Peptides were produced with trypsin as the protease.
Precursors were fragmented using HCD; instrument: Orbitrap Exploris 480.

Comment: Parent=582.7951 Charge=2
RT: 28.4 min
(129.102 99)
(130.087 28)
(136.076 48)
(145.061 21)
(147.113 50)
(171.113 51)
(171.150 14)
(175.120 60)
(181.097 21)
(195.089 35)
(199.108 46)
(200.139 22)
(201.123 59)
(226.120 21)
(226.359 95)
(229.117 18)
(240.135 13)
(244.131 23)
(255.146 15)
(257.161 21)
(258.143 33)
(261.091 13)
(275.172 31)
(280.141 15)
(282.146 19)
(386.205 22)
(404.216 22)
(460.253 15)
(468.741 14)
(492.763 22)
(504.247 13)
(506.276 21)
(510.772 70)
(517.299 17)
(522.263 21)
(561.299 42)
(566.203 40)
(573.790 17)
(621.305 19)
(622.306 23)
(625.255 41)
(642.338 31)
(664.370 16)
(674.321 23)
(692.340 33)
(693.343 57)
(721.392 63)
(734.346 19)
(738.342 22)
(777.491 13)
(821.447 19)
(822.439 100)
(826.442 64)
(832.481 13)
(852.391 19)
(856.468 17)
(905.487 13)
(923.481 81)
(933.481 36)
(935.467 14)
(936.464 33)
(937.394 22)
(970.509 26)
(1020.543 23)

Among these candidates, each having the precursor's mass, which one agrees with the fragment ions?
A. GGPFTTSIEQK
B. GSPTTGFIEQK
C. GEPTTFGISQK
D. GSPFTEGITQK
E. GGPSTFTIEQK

B; GSPTTGFIEQK.

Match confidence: good
Fragment assignments: 147.113 -> y1, 275.172 -> y2, 404.216 -> y3, 517.299 -> y4, 664.370 -> y5, 721.392 -> y6, 822.439 -> y7, 923.481 -> y8, 1020.543 -> y9, 510.772 -> y9++, 145.061 -> b2, 129.102 -> y1-H2O, 130.087 -> y1-NH3, 257.161 -> y2-H2O, 258.143 -> y2-NH3, 386.205 -> y3-H2O, 905.487 -> y8-H2O, 573.790 -> precursor-H2O++, 504.247 -> internal PTTGF